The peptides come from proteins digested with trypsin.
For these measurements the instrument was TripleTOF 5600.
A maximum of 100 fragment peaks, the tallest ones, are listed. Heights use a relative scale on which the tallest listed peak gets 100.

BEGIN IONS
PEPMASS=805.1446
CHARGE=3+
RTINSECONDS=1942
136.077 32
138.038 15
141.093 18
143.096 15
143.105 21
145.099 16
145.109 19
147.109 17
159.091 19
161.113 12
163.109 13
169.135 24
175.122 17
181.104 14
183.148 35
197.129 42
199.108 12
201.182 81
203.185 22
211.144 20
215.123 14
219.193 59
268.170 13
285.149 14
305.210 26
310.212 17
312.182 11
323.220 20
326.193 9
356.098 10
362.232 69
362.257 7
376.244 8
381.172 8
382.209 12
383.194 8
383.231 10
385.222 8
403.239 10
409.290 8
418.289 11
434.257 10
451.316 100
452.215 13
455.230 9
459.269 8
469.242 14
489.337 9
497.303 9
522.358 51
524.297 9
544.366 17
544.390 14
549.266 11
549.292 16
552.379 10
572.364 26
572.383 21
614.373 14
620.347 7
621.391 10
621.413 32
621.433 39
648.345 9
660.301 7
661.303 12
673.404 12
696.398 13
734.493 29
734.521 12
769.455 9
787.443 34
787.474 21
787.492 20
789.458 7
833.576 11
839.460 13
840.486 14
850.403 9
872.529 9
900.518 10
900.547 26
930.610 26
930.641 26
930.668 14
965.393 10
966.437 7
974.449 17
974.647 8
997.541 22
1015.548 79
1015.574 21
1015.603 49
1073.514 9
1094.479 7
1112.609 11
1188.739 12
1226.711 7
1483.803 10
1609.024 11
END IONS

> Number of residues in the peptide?
The peptide is 18 residues long.

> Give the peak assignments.
451.316 [y1 +K(+304.21)], 522.358 [y2 +A], 621.433 [y3 +V], 734.521 [y4 +I], 833.576 [y5 +V], 930.641 [y6 +P], 1188.739 [y9 +GNS], 362.232 [b1 +(+304.21)-G], 572.364 [b3 +PI], 787.474 [b5 +TN], 900.547 [b6 +I], 1015.574 [b7 +D], 1112.609 [b8 +P], 1483.803 [b12], 769.455 [b5-H2O], 544.366 [a3], 310.212 [int(PVI)], 382.209 [int(PIGN)], 383.194 [int(DPIG)], 469.242 [int(PIGNS)]

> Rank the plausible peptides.
(+304.21)-GPITNIDPIGNSPVIVAK(+304.21) (prob. 99%)